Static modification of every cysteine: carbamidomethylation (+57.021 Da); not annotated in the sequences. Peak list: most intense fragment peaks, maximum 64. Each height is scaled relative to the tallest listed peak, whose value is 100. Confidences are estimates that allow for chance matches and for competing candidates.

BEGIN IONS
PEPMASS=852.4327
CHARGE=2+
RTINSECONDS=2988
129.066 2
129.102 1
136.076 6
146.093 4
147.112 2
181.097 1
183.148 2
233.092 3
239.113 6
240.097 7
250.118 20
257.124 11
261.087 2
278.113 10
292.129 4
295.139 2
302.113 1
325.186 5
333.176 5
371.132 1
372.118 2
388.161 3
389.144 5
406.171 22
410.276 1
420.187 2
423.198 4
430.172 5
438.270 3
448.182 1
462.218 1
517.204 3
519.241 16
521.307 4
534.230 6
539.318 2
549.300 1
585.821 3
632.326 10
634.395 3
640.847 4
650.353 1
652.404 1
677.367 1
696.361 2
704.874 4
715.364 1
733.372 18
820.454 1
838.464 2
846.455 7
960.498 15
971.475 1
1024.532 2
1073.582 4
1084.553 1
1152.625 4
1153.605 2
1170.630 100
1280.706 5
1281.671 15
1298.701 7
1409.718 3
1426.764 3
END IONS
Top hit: NYQQPINITIGEGEK, 99%
Mods: none; Elemental formula: C74H118N20O26; Calculated monoisotopic mass: 1702.8526 Da; Mass error: -1.0 ppm; Matched intensity: 83%; Bonds covered: 12 of 14; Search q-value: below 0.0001; Organism: Sordaria macrospora; Order not fixed by the main ion series: N1-Y2, G13-E14
What each peak is: 129.102 (y(1)-H2O), 136.076 (immonium Y), 147.112 (y(1)), 250.118 (a(2)), 257.124 (int. QQ), 261.087 (b(2)-NH3), 278.113 (b(2)), 292.129 (int. YQ), 325.186 (int. PIN), 333.176 (y(3)), 388.161 (b(3)-H2O), 389.144 (b(3)-NH3), 406.171 (b(3)), 420.187 (int. YQQ), 438.270 (int. PINI), 462.218 (y(4)), 517.204 (b(4)-NH3), 519.241 (y(5)), 534.230 (b(4)), 539.318 (int. PINIT), 585.821 (y(11)(2+)), 632.326 (y(6)), 640.847 (y(12)-H2O(2+)), 652.404 (int. PINITI), 704.874 (y(13)-H2O(2+)), 715.364 (y(7)-H2O), 733.372 (y(7)), 846.455 (y(8)), 960.498 (y(9)), 1073.582 (y(10)), 1152.625 (y(11)-H2O), 1153.605 (y(11)-NH3), 1170.630 (y(11)), 1281.671 (y(12)-NH3), 1298.701 (y(12)), 1409.718 (y(13)-NH3), 1426.764 (y(13))

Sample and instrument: The analysed material came from Sordaria macrospora. The sample: strain: R19027 (wild type); genotype: wild type; genome: PRJNA391581; material: mycelium; time: 7 days; medium: BMM liquid medium; method: trypsin digestion, pH 8. Protein cleavage by trypsin.